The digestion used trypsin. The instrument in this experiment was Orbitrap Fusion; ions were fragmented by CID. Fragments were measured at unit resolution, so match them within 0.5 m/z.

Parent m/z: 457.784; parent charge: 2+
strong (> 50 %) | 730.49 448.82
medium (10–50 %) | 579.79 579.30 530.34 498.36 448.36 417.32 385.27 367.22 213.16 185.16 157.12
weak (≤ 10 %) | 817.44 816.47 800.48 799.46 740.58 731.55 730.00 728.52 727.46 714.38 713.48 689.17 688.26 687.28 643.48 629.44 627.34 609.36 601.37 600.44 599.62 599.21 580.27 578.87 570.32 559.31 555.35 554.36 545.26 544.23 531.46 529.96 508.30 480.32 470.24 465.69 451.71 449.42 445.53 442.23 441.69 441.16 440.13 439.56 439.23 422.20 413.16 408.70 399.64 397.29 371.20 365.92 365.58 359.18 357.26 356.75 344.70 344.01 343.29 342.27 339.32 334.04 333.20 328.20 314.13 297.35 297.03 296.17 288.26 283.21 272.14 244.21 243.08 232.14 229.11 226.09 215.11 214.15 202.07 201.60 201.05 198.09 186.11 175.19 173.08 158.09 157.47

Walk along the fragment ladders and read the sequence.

The precursor m/z of 457.784 at charge 2+ translates to a neutral mass of 913.553 Da.

The y series is read from the C-terminus and starts from water plus a proton (19.018):
y1 175.19: +156.17 = R
y2 288.26: +113.07 = L/I
y3 417.32: +129.06 = E
y4 530.34: +113.02 = L/I
y5 643.48: +113.14 = L/I
y6 730.49: +87.01 = S
How far from the last y ion to MH+? 184.07 = a gap that fits A + L/I, or P + S (order open)

Reading the b ions from the N-terminus, with a proton (1.007) as the start:
b2 185.16: +184.15 = a gap that fits A + L/I, or P + S (order open)
b3 272.14: +86.98 = S
b4 385.27: +113.13 = L/I
b5 498.36: +113.09 = L/I
b6 627.34: +128.98 = E
b7 740.58: +113.24 = L/I
Last b -> MH+ - H2O (whole peptide): 155.97 = R

These singly charged ions give only part of the sequence: [gap 184.15]SLLELR. L is written for L/I.

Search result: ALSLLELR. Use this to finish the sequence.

The gap of 184.15 is AL, calculated 184.121.
Calculated mass 913.560 Da; observed 913.553 Da.

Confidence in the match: 99%
Peak labels:
730.49	y6
448.82	precursor-18(2+)
185.16	b2
530.34	y4
417.32	y3
157.12	a2 or y1-18
498.36	b5
367.22	b4-18
385.27	b4
288.26	y2
643.48	y5
175.19	y1
272.14	b3
627.34	b6
713.48	y6-17
480.32	b5-18
714.38	y6-17 13C
740.58	b7
531.46	y4 13C
731.55	y6 13C